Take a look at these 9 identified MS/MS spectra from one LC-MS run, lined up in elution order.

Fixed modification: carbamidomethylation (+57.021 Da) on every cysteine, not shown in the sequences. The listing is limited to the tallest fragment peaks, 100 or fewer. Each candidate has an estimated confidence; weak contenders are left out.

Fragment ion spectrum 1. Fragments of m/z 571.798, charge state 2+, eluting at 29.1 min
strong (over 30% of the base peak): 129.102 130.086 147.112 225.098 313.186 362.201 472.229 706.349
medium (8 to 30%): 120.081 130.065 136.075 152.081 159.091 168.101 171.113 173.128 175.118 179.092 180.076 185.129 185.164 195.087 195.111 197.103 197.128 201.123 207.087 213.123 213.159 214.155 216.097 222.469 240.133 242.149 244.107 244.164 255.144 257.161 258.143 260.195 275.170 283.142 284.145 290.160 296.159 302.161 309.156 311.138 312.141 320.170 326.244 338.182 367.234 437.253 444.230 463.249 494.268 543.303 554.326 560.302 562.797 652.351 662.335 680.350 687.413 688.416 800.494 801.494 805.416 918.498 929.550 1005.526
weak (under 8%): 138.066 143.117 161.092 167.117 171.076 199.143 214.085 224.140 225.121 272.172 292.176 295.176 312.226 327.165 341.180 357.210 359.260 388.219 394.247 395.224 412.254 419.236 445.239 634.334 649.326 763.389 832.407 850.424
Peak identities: 225.098 [b2] | 129.102 [y1-H2O] | 147.112 [y1] | 130.086 [y1-NH3] | 362.201 [y3] | 706.349 [y6] | 1005.526 [y9] | 463.249 [y4] | 805.416 [y7] | 258.143 [y2-NH3] | 338.182 [b3] | 197.103 [a2] | 918.498 [y8] | 159.091 [W immonium] | 257.161 [y2-H2O] | 562.797 [precursor-H2O(2+)] | 207.087 [b2-H2O] | 437.253 [b4] | 494.268 [b5] | 680.350 [b6] | 662.335 [b6-H2O] | 275.170 [y2] | 652.351 [a6] | 320.170 [b3-H2O] | 649.326 [y5] | 763.389 [b7-H2O] | 357.210 [SIVG internal] | 445.239 [y4-H2O] | 419.236 [b4-H2O] | 850.424 [b8-H2O]
Sequence: HSIVGWTSQK
Match probability: 0.99

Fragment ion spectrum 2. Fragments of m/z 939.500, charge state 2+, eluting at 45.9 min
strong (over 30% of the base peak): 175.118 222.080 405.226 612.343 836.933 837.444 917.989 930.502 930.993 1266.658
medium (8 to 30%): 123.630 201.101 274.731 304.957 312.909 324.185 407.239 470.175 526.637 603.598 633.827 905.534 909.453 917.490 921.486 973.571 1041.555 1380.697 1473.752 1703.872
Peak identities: 175.118 [y1] | 1266.658 [y11] | 930.993 [precursor-NH3(2+)] | 837.444 [b8] | 612.343 [b6] | 405.226 [y3] | 930.502 [precursor-H2O(2+)] | 836.933 [y15-NH3(2+)] | 1703.872 [b16] | 1473.752 [b14] | 633.827 [y11(2+)] | 1041.555 [y9]
Sequence: STPGLRPQHLSGLEMVR
Match probability: 0.90

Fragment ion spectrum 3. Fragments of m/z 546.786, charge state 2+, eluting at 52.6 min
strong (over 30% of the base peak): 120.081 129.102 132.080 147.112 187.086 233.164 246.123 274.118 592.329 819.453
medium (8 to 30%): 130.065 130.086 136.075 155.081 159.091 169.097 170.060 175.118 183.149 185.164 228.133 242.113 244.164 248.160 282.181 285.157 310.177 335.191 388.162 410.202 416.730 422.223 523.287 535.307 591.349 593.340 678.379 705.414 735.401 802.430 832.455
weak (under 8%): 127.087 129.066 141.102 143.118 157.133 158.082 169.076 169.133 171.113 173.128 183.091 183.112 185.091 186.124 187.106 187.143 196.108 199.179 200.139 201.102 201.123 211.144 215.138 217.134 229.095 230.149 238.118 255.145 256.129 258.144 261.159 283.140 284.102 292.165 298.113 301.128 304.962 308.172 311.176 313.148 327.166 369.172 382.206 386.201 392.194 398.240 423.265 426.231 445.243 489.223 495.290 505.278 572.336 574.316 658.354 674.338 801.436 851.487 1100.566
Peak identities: 246.123 [a2] | 129.102 [y1-H2O] | 274.118 [b2] | 819.453 [y8] | 592.329 [y6] | 147.112 [y1] | 159.091 [W immonium] | 422.223 [y4] | 705.414 [y7] | 130.086 [y1-NH3] | 335.191 [y3] | 248.160 [y2] | 802.430 [y8-NH3] | 285.157 [NLG internal] | 388.162 [b3] | 535.307 [y5] | 398.240 [NLGL internal] | 230.149 [y2-H2O] | 258.144 [GLS internal] | 574.316 [y6-H2O]
Sequence: SWNLGLSSTK
Match probability: 0.99
Probably co-isolated: LFPGSPAIYK, 2+, precursor 546.81. Ions: 261.159 [b2] | 310.177 [y2] | 591.349 [y5] | 678.379 [y6] | 735.401 [y7] | 832.455 [y8]

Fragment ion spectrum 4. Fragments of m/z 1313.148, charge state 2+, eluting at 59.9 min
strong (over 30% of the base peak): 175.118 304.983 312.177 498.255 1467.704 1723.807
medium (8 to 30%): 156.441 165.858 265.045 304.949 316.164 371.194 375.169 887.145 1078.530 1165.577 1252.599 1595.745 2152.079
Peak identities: 175.118 [y1] | 1467.704 [y14] | 498.255 [y3] | 312.177 [y2] | 1723.807 [y16] | 2152.079 [y20] | 1595.745 [y15] | 375.169 [b3] | 1165.577 [y11] | 1252.599 [y12] | 316.164 [PAF internal]
Sequence: MKDVPAFLQQSQSSGPGQAAVWHR
Match probability: 0.90

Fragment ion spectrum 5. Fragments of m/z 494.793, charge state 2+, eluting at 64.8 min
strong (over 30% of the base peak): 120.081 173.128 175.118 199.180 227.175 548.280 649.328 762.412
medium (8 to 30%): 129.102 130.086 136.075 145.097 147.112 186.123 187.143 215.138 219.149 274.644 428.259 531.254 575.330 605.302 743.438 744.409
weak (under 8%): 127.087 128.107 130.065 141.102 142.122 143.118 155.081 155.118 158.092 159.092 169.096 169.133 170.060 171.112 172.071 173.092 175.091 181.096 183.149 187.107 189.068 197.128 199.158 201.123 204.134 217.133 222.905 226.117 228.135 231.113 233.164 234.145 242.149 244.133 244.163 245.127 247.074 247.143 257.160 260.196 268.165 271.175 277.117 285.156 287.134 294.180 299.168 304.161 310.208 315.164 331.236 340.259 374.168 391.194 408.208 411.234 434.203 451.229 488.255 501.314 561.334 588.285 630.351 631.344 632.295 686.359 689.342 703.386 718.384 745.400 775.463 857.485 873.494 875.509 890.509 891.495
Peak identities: 199.180 [a2] | 762.412 [y6] | 548.280 [y4] | 120.081 [F immonium] | 227.175 [b2] | 175.118 [y1] | 649.328 [y5] | 531.254 [y4-NH3] | 744.409 [y6-H2O] | 215.138 [LT internal] | 187.143 [LT-CO internal] | 274.644 [y4(2+)] | 451.229 [y3] | 245.127 [PF internal] | 197.128 [LT-H2O internal] | 217.133 [PF-CO internal] | 287.134 [y2-NH3] | 374.168 [PFE internal] | 158.092 [y1-NH3] | 304.161 [y2] | 277.117 [FE internal] | 340.259 [b3] | 857.485 [y7-H2O] | 434.203 [y3-NH3]
Sequence: LILTPFER
Match probability: 0.99

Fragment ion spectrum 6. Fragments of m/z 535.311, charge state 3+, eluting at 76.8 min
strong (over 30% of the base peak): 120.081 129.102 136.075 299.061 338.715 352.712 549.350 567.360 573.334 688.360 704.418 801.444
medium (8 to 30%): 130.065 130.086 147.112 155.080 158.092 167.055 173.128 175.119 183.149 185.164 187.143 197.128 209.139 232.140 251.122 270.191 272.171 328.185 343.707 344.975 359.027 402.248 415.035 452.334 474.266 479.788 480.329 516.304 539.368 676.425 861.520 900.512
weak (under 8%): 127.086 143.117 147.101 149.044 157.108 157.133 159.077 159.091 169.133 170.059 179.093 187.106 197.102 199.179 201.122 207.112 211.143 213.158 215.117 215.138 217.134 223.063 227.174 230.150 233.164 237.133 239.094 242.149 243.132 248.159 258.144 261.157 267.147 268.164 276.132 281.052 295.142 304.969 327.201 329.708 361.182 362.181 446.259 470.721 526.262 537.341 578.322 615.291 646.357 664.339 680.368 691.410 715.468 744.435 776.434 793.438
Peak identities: 801.444 [y7] | 567.360 [b5] | 352.712 [b6(2+)] | 688.360 [y6] | 573.334 [y5] | 549.350 [b5-H2O] | 704.418 [b6] | 175.119 [y1] | 900.512 [y8] | 232.140 [y2] | 343.707 [b6-H2O(2+)] | 516.304 [b9(2+)] | 480.329 [b4] | 402.248 [b7(2+)] | 474.266 [y4] | 158.092 [y1-NH3] | 539.368 [a5] | 185.164 [VL-CO internal] | 328.185 [VLD internal] | 183.149 [LP-CO internal] | 209.139 [HV-CO internal] | 452.334 [a4] | 676.425 [a6] | 173.128 [IS-CO internal] | 270.191 [b2] | 215.138 [LE-CO internal] | 361.182 [y3] | 211.143 [LP internal] | 201.122 [IS internal] | 213.158 [VL internal] | 127.086 [b2-NH3(2+)] | 237.133 [HV internal] | 243.132 [LE internal] | 157.108 [y1-H2O]
Sequence: RLPISHVLDVLEGR
Match probability: 0.99

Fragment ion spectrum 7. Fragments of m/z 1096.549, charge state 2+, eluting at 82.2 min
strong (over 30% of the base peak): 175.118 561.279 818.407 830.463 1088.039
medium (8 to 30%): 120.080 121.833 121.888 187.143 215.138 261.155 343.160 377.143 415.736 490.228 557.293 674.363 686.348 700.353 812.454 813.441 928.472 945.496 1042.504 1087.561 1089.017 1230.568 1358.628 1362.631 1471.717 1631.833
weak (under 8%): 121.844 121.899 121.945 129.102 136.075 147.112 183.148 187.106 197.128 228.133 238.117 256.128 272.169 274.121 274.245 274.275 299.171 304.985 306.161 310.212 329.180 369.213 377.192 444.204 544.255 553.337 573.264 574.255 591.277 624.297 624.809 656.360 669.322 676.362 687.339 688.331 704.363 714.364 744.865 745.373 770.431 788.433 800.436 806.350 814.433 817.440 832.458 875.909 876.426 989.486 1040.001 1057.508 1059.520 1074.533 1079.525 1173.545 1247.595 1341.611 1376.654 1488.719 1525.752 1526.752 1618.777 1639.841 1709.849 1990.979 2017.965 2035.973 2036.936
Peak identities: 830.463 [y7] | 818.407 [y14(2+)] | 561.279 [y5] | 175.118 [y1] | 1088.039 [precursor-NH3(2+)] | 1230.568 [b11-NH3] | 813.441 [y7-NH3] | 1358.628 [y12-NH3] | 1087.561 [precursor-H2O(2+)] | 120.080 [F immonium] | 1362.631 [b12] | 215.138 [b2] | 1631.833 [b14] | 700.353 [y6-NH3] | 557.293 [b5] | 343.160 [LND internal] | 490.228 [LNDF internal] | 686.348 [b6-H2O] | 187.143 [a2] | 1471.717 [y13-NH3] | 812.454 [y7-H2O] | 377.143 [NDF internal] | 1042.504 [y9-NH3] | 945.496 [b8] | 928.472 [b8-NH3] | 687.339 [b6-NH3] | 688.331 [y12(2+)] | 310.212 [b3-H2O] | 444.204 [TLND internal] | 197.128 [b2-H2O] | 2017.965 [b18] | 704.363 [b6] | 1247.595 [b11] | 377.192 [y3] | 306.161 [y2] | 624.297 [y11(2+)] | 256.128 [PSA internal] | 676.362 [a6] | 544.255 [y5-NH3] | 228.133 [LN internal] | 1173.545 [y10-NH3] | 1488.719 [y13] | 329.180 [TLN internal] | 745.373 [y13(2+) 13C] | 1618.777 [y14-NH3] | 989.486 [y17(2+)] | 1040.001 [y18(2+)] | 1059.520 [y9] | 238.117 [PSA-H2O internal] | 817.440 [b7] | 744.865 [y13(2+)] | 875.909 [y15(2+)] | 299.171 [LQG internal]
Sequence: ITLNDFLQGMNDIRPSAMR
Match probability: 0.99

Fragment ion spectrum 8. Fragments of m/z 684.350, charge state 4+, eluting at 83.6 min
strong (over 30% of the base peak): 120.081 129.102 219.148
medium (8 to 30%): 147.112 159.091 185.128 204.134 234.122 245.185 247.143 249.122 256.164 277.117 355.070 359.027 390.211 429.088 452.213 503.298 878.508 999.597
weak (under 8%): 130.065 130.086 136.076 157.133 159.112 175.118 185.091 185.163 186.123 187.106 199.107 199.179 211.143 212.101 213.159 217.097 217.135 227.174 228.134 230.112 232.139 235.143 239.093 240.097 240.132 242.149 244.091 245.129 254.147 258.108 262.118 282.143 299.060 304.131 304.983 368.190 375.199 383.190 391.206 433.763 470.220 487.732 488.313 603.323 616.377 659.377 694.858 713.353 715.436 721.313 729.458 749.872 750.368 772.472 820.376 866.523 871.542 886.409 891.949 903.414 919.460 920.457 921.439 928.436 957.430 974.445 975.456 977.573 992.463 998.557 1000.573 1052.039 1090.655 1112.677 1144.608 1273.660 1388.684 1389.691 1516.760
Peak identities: 120.081 [F immonium] | 219.148 [a2] | 129.102 [y1-H2O] | 390.211 [y3] | 277.117 [EF internal] | 204.134 [y2] | 247.143 [b2] | 159.091 [W immonium] | 249.122 [EF-CO internal] | 147.112 [y1] | 503.298 [y4] | 866.523 [y7] | 228.134 [VQ internal] | 750.368 [y12-NH3(2+)] | 729.458 [y6] | 130.086 [y1-NH3] | 616.377 [y5] | 240.097 [QE-H2O internal] | 258.108 [QE internal] | 186.123 [y2-H2O] | 244.091 [QD internal] | 694.858 [y11(2+)] | 433.763 [y7(2+)] | 375.199 [b3] | 199.107 [PT internal] | 187.106 [y2-NH3] | 1388.684 [y11] | 1052.039 [y18(2+)] | 749.872 [y12-H2O(2+)] | 199.179 [LL-CO internal] | 1273.660 [y10] | 230.112 [QE-CO internal] | 1516.760 [y12] | 227.174 [LL internal]
Sequence: FVQEKPTTTSVQDEFMHLLLWGK
Match probability: 0.99

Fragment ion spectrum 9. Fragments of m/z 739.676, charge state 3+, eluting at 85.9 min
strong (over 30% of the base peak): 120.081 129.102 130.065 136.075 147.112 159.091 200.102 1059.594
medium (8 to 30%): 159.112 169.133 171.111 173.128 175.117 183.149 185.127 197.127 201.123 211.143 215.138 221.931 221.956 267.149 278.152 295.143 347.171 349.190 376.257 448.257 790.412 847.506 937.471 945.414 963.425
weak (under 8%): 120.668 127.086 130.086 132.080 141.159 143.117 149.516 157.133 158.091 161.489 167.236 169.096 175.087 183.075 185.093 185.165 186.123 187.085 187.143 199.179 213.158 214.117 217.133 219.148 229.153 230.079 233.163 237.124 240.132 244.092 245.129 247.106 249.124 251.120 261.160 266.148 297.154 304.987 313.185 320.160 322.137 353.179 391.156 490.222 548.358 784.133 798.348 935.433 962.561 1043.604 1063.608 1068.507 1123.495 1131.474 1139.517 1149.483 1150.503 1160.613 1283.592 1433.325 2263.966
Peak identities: 120.081 [F immonium] | 159.091 [W immonium] | 129.102 [y1-H2O] | 147.112 [y1] | 937.471 [y8] | 349.190 [y3] | 963.425 [b8] | 448.257 [y4] | 790.412 [y7] | 945.414 [b8-H2O] | 278.152 [y2] | 130.086 [y1-NH3] | 935.433 [a8] | 313.185 [NVV internal] | 1068.507 [y9] | 798.348 [b7-H2O]
Sequence: EGDNRPFFWMFENVVAMK
Match probability: 0.90

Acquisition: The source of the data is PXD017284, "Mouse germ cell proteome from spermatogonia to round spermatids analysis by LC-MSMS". The sample analysed here came from Mus musculus. Proteins were cut into peptides with trypsin. MS2 spectra: HCD, acquired on Q Exactive HF.